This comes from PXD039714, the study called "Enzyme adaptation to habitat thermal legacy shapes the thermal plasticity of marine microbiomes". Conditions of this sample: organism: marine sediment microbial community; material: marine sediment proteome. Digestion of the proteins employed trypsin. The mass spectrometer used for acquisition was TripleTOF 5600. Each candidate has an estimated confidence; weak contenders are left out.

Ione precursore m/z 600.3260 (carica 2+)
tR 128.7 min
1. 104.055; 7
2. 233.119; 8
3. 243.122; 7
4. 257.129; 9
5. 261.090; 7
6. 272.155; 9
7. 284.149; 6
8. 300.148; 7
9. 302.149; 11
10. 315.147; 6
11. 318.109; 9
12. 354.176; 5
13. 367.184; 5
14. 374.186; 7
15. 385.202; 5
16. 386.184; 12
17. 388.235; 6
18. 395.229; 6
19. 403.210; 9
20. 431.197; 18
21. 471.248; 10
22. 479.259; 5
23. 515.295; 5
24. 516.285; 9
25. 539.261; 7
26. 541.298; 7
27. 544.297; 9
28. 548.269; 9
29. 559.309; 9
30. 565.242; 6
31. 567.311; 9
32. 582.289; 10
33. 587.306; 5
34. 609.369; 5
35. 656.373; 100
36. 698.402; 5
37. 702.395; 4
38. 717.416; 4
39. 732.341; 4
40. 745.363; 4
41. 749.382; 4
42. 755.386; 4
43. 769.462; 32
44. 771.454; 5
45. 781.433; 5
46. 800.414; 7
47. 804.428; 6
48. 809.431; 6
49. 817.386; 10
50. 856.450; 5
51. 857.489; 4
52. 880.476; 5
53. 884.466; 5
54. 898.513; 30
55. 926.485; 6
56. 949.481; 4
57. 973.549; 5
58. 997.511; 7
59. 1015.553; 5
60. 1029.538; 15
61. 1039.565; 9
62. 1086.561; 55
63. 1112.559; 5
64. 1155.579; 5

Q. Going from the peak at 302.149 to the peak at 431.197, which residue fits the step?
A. The difference is 129.048, which corresponds to glutamate (E), residue mass 129.043.

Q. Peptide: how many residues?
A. It has 11 residues.

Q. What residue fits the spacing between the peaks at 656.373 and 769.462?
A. Difference 113.089, in line with leucine or isoleucine (L/I) (residue mass 113.084).

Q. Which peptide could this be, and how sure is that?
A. IGMEIPRLEAA
ID confidence: 99%
Other candidates: none

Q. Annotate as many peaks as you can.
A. 559.309 is y5; 656.373 is y6; 769.462 is y7; 898.513 is y8; 1029.538 is y9; 1086.561 is y10; 302.149 is b3; 431.197 is b4; 1039.565 is b9; 385.202 is y4-H2O; 880.476 is y8-H2O; 261.090 is internal ME; 318.109 is internal GME; 104.055 is Imm-M

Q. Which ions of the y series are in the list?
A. y5, y6, y7, y8, y9 and y10.

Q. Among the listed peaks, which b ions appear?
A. b3, b4 and b9.

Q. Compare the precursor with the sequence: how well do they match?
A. Calculation gives m/z 600.3263, hence an error of -0.5 ppm.

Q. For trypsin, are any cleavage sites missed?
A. Cleavage was missed after R7, for a total of 1.